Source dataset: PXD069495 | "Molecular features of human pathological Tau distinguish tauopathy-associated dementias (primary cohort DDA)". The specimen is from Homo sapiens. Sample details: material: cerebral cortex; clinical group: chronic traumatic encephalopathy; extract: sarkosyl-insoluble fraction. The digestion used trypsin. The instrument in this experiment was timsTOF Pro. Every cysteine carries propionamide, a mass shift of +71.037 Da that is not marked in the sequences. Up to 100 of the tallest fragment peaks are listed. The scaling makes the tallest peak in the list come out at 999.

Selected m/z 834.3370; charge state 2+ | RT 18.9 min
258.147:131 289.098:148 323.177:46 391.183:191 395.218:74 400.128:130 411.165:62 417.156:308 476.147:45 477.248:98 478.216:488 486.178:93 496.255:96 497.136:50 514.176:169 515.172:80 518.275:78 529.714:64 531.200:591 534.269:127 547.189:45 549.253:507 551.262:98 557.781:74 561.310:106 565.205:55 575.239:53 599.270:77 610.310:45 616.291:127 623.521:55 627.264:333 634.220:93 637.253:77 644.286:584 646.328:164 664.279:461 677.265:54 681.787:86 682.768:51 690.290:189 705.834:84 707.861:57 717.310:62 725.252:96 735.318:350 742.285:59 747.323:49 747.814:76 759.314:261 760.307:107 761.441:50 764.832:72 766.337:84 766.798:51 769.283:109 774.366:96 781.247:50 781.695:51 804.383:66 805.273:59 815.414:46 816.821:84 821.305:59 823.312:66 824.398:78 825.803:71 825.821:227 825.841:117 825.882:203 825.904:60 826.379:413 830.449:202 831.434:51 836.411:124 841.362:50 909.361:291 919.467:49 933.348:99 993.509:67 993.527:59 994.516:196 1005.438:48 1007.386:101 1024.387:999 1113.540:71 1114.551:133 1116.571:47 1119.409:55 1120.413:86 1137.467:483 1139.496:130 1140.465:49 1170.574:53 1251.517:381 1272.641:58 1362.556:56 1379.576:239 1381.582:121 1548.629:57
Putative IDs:
1) CNQNIDCADASDEK, probability 0.99
Mods: only the fixed ones | Calculated monoisotopic mass: 1666.6563 Da | Error: +1.9 ppm | Matched intensity: 58% | Bond coverage: 11 of 13 | Protein match: Low-density lipoprotein receptor-related protein 1B (LRP1B, Q9NZR2) | Species: Homo sapiens | Neutral mass: 1666.659 Da
Peak annotations: y9 (1024.39) | b4 (531.20) | b5 (644.29) | y5 (549.25) | y4 (478.22) | y10 (1137.47) | y6 (664.28) | y11 (1251.52) | y7 (735.32) | b5-NH3 (627.26) | b3 (417.16) | y8 (909.36) | b6 (759.31) | y12 (1379.58) | parent-NH3^2 (825.82) | y3 (391.18) | y12^2 (690.29) | b4-NH3 (514.18) | b2 (289.10) | y2-H2O (258.15) | b3-NH3 (400.13) | a5 (616.29) | b7 (933.35) | y12-NH3^2 (681.79) | y7-H2O (717.31) | b6-NH3 (742.29) | y12-NH3 (1362.56) | b9 (1119.41) | y13^2 (747.32) | int DCAD (476.15)